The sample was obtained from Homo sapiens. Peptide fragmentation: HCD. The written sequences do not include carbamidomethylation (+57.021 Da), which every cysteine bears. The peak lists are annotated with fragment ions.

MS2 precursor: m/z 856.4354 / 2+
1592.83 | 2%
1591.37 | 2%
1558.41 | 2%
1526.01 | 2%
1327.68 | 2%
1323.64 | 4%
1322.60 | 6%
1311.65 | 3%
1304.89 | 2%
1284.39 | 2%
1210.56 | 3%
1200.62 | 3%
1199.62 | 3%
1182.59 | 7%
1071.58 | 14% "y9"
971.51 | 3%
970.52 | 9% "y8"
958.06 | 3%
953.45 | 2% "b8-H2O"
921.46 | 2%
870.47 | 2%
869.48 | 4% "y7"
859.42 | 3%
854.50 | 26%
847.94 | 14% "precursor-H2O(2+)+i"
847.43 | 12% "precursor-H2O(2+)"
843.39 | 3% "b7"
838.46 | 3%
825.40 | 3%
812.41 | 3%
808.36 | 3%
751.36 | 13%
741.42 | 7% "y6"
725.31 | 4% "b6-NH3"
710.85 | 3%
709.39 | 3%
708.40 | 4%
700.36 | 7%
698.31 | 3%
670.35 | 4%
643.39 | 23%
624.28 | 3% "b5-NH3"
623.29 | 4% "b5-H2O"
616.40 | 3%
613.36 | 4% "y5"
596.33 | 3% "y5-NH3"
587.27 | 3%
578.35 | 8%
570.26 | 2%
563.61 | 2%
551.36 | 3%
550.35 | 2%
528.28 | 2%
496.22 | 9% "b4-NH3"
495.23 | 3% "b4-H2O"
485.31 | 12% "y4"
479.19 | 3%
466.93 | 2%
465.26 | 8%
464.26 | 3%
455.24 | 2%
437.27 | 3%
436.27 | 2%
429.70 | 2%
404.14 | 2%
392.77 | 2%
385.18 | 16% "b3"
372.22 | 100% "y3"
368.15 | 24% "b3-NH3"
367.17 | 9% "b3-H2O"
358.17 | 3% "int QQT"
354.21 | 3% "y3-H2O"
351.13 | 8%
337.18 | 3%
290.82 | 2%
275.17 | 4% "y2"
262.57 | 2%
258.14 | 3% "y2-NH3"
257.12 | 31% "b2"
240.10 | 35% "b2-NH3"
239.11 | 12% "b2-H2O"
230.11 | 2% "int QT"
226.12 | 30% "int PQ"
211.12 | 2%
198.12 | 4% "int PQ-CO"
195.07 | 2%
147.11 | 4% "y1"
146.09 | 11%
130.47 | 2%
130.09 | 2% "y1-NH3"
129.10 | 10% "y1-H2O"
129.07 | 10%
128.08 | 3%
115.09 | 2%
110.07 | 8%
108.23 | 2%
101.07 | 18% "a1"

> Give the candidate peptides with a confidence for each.
QQQQQTTQQQLPQK [confident]

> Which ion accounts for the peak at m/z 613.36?
The ion observed at m/z 613.36 is y5. It represents the last 5 residues (QLPQK), charge 1+.

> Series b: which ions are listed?
b2, b3 and b7.

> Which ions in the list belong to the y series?
y1, y2, y3, y4, y5, y6, y7, y8 and y9.

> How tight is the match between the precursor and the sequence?
By calculation the m/z is 856.4397, which means an error of -5.1 ppm.